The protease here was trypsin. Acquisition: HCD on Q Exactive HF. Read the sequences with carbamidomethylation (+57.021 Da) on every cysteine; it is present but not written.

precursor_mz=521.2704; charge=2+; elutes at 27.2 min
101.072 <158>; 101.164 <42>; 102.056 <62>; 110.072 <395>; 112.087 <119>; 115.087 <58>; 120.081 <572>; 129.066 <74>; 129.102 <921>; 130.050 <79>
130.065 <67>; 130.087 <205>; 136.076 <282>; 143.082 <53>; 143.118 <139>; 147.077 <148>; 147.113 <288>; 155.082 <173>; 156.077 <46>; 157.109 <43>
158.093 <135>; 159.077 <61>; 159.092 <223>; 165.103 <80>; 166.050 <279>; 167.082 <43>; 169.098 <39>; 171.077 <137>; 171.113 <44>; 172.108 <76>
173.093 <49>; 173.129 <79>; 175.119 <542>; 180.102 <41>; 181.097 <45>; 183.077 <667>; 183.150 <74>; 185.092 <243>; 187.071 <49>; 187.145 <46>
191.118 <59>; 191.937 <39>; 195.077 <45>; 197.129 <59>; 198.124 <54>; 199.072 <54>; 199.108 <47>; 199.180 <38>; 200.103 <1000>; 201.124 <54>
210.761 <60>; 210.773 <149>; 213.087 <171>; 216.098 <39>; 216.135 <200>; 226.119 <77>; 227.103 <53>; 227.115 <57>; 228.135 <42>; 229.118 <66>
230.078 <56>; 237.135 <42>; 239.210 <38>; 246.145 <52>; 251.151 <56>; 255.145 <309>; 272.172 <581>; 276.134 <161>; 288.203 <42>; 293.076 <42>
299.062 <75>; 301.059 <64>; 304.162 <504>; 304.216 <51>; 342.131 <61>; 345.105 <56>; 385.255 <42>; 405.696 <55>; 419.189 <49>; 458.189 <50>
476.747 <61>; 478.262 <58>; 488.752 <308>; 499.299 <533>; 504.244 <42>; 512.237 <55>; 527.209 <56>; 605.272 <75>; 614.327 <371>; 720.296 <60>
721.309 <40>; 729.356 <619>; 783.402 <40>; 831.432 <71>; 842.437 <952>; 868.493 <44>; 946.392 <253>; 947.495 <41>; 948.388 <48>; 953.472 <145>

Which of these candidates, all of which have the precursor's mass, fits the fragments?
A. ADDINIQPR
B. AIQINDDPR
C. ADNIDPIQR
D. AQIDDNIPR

Result: D, AQIDDNIPR.

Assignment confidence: 0.99
Peak annotations:
y1	175.119
y2	272.172
y3	385.255
y4	499.299
y5	614.327
y6	729.356
y7	842.437
b2	200.103
y1-18	157.109
y1-17	158.093
y2-17	255.145
y8-17	953.472
y8-18^2+	476.747
b2-17	183.077
a2	172.108
internal-DDN	345.105
internal-IDDN	458.189
imm. Q	101.072
imm. R-17	112.087